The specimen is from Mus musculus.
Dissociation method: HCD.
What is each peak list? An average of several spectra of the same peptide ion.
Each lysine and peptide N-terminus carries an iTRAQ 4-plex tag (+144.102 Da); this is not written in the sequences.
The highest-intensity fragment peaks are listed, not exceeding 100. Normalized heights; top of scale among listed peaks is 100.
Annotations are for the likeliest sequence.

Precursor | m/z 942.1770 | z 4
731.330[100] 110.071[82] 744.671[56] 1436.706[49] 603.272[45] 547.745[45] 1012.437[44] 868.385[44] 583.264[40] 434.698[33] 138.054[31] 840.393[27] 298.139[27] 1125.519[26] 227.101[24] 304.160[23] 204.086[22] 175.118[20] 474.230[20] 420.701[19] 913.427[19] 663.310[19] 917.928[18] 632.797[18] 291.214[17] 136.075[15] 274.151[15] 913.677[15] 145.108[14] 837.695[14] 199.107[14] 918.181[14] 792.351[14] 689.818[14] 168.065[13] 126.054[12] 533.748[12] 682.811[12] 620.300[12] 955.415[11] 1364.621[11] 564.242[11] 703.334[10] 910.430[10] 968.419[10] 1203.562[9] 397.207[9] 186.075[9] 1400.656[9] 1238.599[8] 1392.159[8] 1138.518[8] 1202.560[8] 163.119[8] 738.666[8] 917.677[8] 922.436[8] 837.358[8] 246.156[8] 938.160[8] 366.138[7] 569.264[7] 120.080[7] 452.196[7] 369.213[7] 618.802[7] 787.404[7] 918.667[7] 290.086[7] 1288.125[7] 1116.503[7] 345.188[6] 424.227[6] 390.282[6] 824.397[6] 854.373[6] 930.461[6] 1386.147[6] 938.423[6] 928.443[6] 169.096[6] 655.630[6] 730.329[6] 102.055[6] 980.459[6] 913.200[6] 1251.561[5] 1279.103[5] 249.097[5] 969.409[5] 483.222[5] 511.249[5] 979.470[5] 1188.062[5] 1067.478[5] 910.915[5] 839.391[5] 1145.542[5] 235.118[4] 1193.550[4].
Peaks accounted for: 102.06: immonium E; 110.07: immonium H; 136.08: immonium Y; 145.11: intact tag; 175.12: y1; 199.11: int. PT; 227.10: int. PE; 235.12: int. HP; 246.16: a1; 274.15: b1; 298.14: int. PEA; 304.16: y2; 345.19: b2; 397.21: int. PEAV; 434.70: b6^2; 474.23: b3; 483.22: b7^2; 511.25: int. PEAVN; 547.75: b8^2; 564.24: y4; 583.26: b9^2; 603.27: b4; 632.80: b10^2; 655.63: b15^3; 663.31: y5; 689.82: b11^2; 703.33: a5; 731.33: b5; 792.35: y6; 840.39: a6; 868.39: b6; 917.68: precursor-H3PO4^4; 917.93: precursor-H3PO4^4 13C; 918.18: precursor-H3PO4^4 13C2; 930.46: y16-H3PO4^2; 955.42: y7; 1012.44: y8; 1116.50: b18-H3PO4^2; 1125.52: y9; 1145.54: y19-H3PO4^2; 1202.56: y20-H3PO4^2; 1238.60: y10; 1400.66: y24-H3PO4^2; 1436.71: y12
First choice: EAEEQHPEAVNWEDRPST(ph)PTILGYEVMEER
Match probability: 65%
Next best: EAEEQHPEAVNWEDRPS(ph)TPTILGYEVMEER - 35%
Too few site-determining ions to place the modification firmly.
From protein: Sorting nexin-16 (Snx16, Q8C080)
Location: 92-121